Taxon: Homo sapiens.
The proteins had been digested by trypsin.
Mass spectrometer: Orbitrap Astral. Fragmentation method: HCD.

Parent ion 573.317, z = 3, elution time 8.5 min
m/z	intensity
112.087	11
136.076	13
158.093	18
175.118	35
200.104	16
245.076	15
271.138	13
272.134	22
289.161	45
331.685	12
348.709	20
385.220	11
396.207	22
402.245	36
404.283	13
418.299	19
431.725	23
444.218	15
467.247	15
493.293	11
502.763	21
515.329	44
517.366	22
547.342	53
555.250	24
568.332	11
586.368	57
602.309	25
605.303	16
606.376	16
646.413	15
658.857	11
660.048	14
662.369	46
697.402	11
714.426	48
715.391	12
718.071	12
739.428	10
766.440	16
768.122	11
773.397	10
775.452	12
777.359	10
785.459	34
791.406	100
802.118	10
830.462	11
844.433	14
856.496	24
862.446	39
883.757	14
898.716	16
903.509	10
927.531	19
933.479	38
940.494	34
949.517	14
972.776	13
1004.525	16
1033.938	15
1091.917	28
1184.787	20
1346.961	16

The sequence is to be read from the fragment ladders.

The precursor at m/z 573.317, charge 3+, has a neutral mass of 1716.929 Da.

The y series goes from the C-terminus, and its starting value is water plus a proton (19.018):
y1 175.118: +156.100 = R
y 289.161: +114.043 = tentatively N, or G + G
y 402.245: +113.084 = L/I
y 515.329: +113.084 = L/I
y 586.368: +71.039 = A
y 714.426: +128.058 = Q
y 785.459: +71.033 = A
y 856.496: +71.037 = A
y 927.531: +71.035 = A
The gap from the last y ion to the whole peptide (MH+) is 790.41, which corresponds to an unassigned stretch

b series from the N-terminal end, starting value H+ (1.007):
b1 418.299: +417.292 = L/I with the terminal +304.21
b2 547.342: +129.043 = E
b3 662.369: +115.027 = D
b4 791.406: +129.037 = E
b5 862.446: +71.040 = A
b6 933.479: +71.033 = A
b7 1004.525: +71.046 = A

These steps get as far as [TMTpro]-LEDEAAAQALL[114.043]R, leaving the gaps open. L = Leu or Ile.

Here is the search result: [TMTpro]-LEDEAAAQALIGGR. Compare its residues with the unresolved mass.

114.043 = GG (calculated 114.043)
Total: 1716.933 Da calculated, 1716.929 Da from the precursor.

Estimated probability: 99%
Annotation: R-NH3 immonium = 112.087 | y1-NH3 = 158.093 | y1 = 175.118 | internal-AQ = 200.104 | internal-ED = 245.076 | internal-AAQ = 271.138 | y3-NH3 = 272.134 | y3 = 289.161 | y4-NH3 = 385.220 | y4 = 402.245 | b1 = 418.299 | y5 = 515.329 | b2 = 547.342 | y6 = 586.368 | b3 = 662.369 | y7-NH3 = 697.402 | y7 = 714.426 | b4-H2O = 773.397 | y8 = 785.459 | b4 = 791.406 | b5-H2O = 844.433 | y9 = 856.496 | b5 = 862.446 | y10 = 927.531 | b6 = 933.479 | b7 = 1004.525